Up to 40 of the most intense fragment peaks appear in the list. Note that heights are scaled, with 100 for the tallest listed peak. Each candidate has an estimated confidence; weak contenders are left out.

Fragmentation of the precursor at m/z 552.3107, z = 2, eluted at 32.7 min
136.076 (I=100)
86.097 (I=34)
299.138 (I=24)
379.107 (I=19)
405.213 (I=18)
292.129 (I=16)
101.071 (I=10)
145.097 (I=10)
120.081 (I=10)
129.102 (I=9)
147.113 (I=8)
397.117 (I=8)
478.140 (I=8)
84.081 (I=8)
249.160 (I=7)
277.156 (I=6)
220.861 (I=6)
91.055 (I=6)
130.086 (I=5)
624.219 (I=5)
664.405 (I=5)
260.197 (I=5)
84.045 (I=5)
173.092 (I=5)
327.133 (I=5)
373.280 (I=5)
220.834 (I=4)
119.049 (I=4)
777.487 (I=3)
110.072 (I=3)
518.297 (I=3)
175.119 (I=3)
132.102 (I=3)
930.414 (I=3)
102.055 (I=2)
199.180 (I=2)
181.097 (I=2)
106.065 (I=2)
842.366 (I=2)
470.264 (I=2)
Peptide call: YYIYQILK
Confidence: 99%
Modifications: none
Chemical formula: C56H82N10O13
Theoretical neutral mass: 1102.6063 Da
Mass error: +0.5 ppm
Cleavages seen: 5 of 7
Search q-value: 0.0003
Protein: non-specific serine/threonine protein kinase (PF3D7_1108400, Q8IIR9)
Annotated peaks: 84.045 Q-NH3 immonium, 84.081 K-NH3 immonium, 86.097 L/I immonium, 101.071 Q immonium, 129.102 y1-H2O, 130.086 y1-NH3, 136.076 Y immonium, 147.113 y1, 249.160 int. YI-CO, 260.197 y2, 277.156 int. YI, 292.129 int. YQ, 299.138 a2, 327.133 b2, 373.280 y3, 405.213 int. IYQ, 518.297 int. IYQI, 664.405 y5, 777.487 y6

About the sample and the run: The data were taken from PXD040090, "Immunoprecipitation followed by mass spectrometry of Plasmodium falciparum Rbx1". The sample material stems from Plasmodium falciparum 3D7. Sample conditions: genotype: episomal PfRbx1-myc expression; treatment: Myc-Trap immunoprecipitation; extract: anti-Myc immunoprecipitate eluate. Cleavage enzyme: trypsin. Instrument: Q Exactive HF; fragmentation: HCD.